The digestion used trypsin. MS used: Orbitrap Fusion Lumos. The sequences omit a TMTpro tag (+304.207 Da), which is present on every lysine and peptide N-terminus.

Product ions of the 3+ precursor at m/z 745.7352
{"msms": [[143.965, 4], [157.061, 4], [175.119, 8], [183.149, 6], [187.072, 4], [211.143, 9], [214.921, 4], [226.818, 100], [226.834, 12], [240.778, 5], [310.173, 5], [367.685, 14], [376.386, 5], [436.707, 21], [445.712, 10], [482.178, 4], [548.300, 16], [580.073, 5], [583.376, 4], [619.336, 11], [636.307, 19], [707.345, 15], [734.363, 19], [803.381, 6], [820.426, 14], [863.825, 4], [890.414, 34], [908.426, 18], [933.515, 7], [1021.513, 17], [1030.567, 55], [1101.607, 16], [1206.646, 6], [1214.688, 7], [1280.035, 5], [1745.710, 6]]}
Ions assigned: {"175.119": "y1", "636.307": "y6", "707.345": "y7", "820.426": "y8", "933.515": "y9", "1030.567": "y10", "1101.607": "y11", "1214.688": "y12", "548.300": "b3", "619.336": "b4", "734.363": "b5", "908.426": "b7", "1021.513": "b8", "803.381": "b6-H2O", "890.414": "b7-H2O", "183.149": "internal PL-CO", "187.072": "internal GE", "211.143": "internal PL"}
Top hit: GGEADSSLIAPLLAGAFADR
Chance of being right: 0.99
Modified residues: only the fixed ones
Formula: C92[13C]7H160N24[15N]2O32
Calculated monoisotopic mass: 2234.1868 Da
Backbone bonds with an ion: 12 of 19
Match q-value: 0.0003
Neutral mass: 2234.184 Da
Order not shown by the fragments: G1-E3, G15-D19